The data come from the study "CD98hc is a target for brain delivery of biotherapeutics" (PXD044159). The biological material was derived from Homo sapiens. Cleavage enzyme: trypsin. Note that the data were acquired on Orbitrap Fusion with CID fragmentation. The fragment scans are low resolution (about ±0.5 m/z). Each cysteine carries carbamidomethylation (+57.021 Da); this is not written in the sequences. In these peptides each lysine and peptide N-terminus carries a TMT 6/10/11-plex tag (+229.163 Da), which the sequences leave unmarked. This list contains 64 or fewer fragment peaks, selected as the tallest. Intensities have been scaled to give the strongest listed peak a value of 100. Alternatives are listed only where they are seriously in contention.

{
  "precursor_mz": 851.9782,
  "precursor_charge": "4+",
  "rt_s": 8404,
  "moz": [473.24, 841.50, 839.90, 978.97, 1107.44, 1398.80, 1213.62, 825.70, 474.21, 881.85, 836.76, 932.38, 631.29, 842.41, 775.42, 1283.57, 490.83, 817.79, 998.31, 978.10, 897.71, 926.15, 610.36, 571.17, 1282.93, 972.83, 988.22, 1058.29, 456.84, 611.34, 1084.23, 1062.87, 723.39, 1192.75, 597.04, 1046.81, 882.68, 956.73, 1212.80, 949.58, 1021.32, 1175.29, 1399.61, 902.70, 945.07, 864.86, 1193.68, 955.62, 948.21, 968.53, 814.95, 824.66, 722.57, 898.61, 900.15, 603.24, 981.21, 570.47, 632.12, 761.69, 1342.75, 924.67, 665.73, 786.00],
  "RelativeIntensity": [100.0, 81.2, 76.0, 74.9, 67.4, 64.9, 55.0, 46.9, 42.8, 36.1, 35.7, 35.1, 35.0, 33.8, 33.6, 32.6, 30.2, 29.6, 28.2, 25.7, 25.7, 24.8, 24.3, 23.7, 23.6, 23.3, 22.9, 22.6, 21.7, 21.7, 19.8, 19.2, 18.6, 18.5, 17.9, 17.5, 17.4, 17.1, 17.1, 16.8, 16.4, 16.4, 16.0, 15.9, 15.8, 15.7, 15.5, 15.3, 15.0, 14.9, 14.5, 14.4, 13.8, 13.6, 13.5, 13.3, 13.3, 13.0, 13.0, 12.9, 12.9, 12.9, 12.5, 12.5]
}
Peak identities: y2+ at 473.24, y3+ at 610.36, y4+ at 723.39, y7++ at 490.83, y9+ at 1192.75, y9++ at 597.04, y10++ at 775.42, y12++ at 881.85, y13++ at 932.38, y19++ at 1282.93, b4+ at 631.29, b6+ at 841.50, b16++ at 1107.44, b18++ at 1213.62, y2+ iso1 at 474.21, b4+ iso1 at 632.12, b6+ iso1 at 842.41, y9+ iso1 at 1193.68
Suggested sequence: ASGWPLPTNEEMTLVKPDGTVLHPK, 99%
Modified residues: only the fixed ones; Formula: C146[13C]12H253N34[15N]3O43S; Explained intensity: 40%; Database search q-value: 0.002; From protein: Angiopoietin-1 receptor (TEK, Q02763); Protein positions: 372-396; Precursor neutral mass: 3403.884 Da